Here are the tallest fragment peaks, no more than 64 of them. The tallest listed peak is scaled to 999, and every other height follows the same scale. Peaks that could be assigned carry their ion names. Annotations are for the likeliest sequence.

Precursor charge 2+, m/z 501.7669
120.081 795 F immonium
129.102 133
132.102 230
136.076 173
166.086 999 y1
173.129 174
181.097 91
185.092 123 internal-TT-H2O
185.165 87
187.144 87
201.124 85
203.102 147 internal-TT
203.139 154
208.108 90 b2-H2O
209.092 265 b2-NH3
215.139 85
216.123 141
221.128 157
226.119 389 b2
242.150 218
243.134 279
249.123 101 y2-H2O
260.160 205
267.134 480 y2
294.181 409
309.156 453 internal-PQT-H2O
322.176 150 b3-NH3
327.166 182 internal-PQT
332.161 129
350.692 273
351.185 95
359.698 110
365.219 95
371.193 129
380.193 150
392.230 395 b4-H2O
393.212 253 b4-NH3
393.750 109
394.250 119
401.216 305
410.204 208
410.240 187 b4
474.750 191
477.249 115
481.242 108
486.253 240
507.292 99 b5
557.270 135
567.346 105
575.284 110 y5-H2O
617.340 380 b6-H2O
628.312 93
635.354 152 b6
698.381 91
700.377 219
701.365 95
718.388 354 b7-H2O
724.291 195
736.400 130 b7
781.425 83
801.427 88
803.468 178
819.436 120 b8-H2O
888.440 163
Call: QPIAPQTTF, probability 0.99
PTMs: none
Calculated monoisotopic mass: 1001.5182 Da
Error: +1.0 ppm
Explained intensity: 49%
Bond coverage: 6 of 8
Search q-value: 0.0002
Taxon: Homo sapiens
Observed mass: 1001.519 Da
Order not fixed by the main ion series: Q1-P2, I3-A4

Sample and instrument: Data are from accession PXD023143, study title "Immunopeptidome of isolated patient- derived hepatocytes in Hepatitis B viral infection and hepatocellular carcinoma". The sample is from Homo sapiens. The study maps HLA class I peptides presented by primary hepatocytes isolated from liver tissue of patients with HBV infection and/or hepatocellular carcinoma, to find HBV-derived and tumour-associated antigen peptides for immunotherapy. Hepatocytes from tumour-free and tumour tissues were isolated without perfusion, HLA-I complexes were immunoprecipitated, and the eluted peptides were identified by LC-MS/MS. Data were acquired on peptides that had not been treated with a protease. The measurements used Orbitrap Fusion Lumos as the mass spectrometer and HCD for fragmentation.